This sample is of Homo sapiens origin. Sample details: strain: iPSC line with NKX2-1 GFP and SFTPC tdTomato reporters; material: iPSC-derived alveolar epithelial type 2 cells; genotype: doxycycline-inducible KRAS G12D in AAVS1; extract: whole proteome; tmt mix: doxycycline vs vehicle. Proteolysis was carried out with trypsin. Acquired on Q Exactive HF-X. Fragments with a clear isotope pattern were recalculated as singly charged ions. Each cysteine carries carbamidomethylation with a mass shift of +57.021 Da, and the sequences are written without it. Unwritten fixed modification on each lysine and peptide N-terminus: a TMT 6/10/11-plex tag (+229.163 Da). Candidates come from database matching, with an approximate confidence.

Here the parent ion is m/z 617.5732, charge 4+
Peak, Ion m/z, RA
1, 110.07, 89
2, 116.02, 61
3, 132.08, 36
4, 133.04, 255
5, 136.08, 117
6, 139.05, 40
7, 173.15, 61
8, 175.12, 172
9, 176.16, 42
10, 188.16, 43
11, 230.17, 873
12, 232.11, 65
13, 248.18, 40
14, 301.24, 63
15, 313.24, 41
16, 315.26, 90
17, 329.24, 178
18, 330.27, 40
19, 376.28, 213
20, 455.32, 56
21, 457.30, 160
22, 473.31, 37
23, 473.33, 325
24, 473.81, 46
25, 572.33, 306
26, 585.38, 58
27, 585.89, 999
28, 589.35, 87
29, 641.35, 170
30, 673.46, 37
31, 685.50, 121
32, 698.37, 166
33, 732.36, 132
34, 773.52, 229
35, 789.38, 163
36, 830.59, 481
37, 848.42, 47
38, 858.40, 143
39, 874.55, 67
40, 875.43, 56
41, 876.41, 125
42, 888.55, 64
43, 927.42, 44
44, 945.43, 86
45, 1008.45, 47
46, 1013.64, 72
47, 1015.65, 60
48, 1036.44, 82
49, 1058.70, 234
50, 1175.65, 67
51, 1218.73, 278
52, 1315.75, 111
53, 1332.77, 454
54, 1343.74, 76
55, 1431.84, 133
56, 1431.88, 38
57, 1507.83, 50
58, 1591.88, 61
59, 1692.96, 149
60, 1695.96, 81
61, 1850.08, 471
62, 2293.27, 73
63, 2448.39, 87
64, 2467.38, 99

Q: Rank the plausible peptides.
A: VQDCGSCVNCLDKPK
Confidence in the match: 99%

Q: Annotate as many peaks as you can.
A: 376.28 y1, 473.33 y2, 830.59 y3, 473.31 y4++, 1058.70 y5, 1218.73 y6, 1332.77 y7, 1431.84 y8, 1591.88 y9, 329.24 b1, 457.30 b2, 572.33 b3, 732.36 b4, 789.38 b5, 876.41 b6, 1036.44 b7, 455.32 y2-H2O, 1315.75 y7-NH3, 858.40 b6-H2O, 301.24 a1, 848.42 a6, 1008.45 a7, 133.04 Imm-C(cam), 230.17 cleaved tag

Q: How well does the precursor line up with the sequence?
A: Using the theoretical m/z of 617.5732, one obtains an error of 0.0 ppm.